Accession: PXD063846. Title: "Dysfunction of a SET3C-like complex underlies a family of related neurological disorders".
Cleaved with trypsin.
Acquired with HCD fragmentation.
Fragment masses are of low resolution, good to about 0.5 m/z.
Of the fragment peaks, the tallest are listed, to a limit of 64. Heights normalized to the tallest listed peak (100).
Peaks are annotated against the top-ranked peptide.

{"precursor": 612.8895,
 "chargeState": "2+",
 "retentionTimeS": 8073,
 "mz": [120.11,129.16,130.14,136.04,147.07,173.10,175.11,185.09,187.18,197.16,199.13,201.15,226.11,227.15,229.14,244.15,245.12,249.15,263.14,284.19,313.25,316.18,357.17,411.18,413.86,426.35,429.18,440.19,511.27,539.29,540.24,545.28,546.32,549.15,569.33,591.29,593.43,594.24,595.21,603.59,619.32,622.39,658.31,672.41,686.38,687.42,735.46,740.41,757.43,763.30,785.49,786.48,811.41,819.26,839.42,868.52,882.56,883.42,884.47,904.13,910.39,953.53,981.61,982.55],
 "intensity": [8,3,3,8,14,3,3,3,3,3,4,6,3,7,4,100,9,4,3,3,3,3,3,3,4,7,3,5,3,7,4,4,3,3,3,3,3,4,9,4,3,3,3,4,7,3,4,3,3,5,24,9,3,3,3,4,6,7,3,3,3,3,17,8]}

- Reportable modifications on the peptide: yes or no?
  Modifications to report: none.

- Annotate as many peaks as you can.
  y2 244.15, b7 785.49, b9 981.61, y1 147.07, b7 iso1 786.48, Imm-F 120.11, b9 iso1 982.55, y2-17 227.15, b4 426.35, b8 882.56, y4 440.19, b3 313.25, y2-18 226.11

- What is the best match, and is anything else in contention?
  KAIIIFVPVPQ, almost certain